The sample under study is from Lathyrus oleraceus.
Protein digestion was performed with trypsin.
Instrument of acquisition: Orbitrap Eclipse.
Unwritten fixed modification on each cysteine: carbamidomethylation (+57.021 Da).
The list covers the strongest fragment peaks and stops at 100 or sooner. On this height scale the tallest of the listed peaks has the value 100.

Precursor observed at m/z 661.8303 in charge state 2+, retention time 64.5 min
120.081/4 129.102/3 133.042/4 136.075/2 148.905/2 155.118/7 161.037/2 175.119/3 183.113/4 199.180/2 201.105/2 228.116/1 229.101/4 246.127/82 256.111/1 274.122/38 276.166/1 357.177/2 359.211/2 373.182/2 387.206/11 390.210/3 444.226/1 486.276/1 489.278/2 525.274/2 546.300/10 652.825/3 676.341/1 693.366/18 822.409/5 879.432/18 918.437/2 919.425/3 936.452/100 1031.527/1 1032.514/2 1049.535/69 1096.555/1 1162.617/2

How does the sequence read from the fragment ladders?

For the precursor at m/z 661.8303 in charge state 2+, the neutral mass is 1321.646 Da.

Reading from the C-terminal end, the y series starts at water plus a proton (19.018):
y1 175.119: +156.101 = R
y2 276.166: +101.047 = T
y3 390.210: +114.044 = N
y4 489.278: +99.068 = V
y5 546.300: +57.022 = G
y6 693.366: +147.066 = F
y7 822.409: +129.043 = E
y8 879.432: +57.023 = G
y9 936.452: +57.020 = G
y10 1049.535: +113.083 = L/I
y11 1162.617: +113.082 = L/I
Gap from the last y ion to MH+: 160.04 = C(+57.02)

b series | from N-terminus | start H+ (1.007):
b2 274.122: +273.115 = maybe C(+57.02) + L/I, or S + W; order not shown
b3 387.206: +113.084 = L/I
b4 444.226: +57.020 = G

The peptide comes out as CLIGGEFGVNTR, calculated mass 1321.645 Da. The masses do not tell L from I, so that choice is not read from the ladders.

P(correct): 99%
Peak labels: {"120.081": "imm(F)", "133.042": "a1", "175.119": "y1", "246.127": "a2", "256.111": "b2-H2O", "274.122": "b2", "276.166": "y2", "357.177": "internal-IGGE", "359.211": "a3", "373.182": "y3-NH3", "387.206": "b3", "390.210": "y3", "444.226": "b4", "489.278": "y4", "525.274": "y10²⁺", "546.300": "y5", "652.825": "precursor-H2O²⁺", "676.341": "y6-NH3", "693.366": "y6", "822.409": "y7", "879.432": "y8", "918.437": "y9-H2O", "919.425": "y9-NH3", "936.452": "y9", "1031.527": "y10-H2O", "1032.514": "y10-NH3", "1049.535": "y10", "1162.617": "y11"}